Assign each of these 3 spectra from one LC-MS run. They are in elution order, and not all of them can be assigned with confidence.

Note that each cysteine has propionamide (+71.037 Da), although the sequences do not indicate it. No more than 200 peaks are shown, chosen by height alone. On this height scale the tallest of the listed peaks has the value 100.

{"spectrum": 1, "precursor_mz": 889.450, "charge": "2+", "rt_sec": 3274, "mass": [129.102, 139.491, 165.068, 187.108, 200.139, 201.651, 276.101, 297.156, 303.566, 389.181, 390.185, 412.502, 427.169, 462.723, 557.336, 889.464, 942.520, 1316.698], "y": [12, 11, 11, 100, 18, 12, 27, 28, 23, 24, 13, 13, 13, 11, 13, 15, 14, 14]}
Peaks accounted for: y2 (187.108) | b5 (557.336) | b12 (1316.698) | y3-H2O (297.156)
Leading candidate: KLSEVEESISTLM[+15.9949]QPA (0.60)

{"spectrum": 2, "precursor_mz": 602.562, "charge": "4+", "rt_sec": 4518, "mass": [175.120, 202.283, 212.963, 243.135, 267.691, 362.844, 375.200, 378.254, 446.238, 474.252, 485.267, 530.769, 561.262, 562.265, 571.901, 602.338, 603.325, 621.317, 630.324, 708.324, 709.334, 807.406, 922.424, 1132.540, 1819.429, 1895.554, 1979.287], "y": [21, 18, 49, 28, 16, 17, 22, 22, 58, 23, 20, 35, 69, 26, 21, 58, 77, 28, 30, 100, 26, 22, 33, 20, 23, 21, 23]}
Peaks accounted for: y1 (175.120) | y3 (375.200) | y4 (446.238) | y5 (561.262) | y6 (708.324) | y7 (807.406) | y8 (922.424) | b12++ (630.324) | b9-NH3++ (485.267) | b12-H2O++ (621.317) | internal-EI (243.135) | y5 13C (562.265)
Leading candidate: QAPQTIHLPSGEILDVFDAAER (0.90)
Calculated monoisotopic mass: 2406.2179 Da | Bond coverage: 8 of 21 | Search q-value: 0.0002 | Source protein: Cytoplasmic aconitate hydratase (ACO1, Q0VCU1)

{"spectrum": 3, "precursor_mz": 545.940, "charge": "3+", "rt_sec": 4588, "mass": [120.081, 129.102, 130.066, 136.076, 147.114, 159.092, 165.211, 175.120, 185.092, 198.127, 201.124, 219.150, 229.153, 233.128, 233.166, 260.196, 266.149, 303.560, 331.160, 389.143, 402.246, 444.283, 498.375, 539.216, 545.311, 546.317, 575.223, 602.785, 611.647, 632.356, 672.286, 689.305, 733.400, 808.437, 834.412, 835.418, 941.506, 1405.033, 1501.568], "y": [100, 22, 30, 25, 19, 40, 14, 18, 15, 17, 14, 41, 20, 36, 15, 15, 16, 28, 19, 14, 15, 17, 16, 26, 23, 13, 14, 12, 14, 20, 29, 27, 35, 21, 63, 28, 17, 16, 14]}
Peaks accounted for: y1 (147.114) | y2 (260.196) | y4 (632.356) | y6 (834.412) | b5 (689.305) | y1-H2O (129.102) | internal-SDW (389.143) | internal-SDWW (575.223) | immonium W (159.092) | y6 13C (835.418)
Leading candidate: KMENWLSDWWLK (0.90)
Calculated monoisotopic mass: 1634.7915 Da | Bond coverage: 5 of 11 | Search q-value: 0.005 | Source protein: Carnitine O-acetyltransferase (CRAT, Q08DN5)

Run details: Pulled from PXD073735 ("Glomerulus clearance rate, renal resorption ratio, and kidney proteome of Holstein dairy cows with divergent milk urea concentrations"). The material is from Bos taurus. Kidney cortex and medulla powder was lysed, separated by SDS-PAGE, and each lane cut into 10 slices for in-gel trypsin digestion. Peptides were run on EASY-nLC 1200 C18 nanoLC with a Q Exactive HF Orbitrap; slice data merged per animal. Sample details: strain: German Holstein; material: kidney cortex and medulla; medium: total mixed ration, 15% crude protein. The proteins were cleaved with trypsin. The instrument was Q Exactive HF.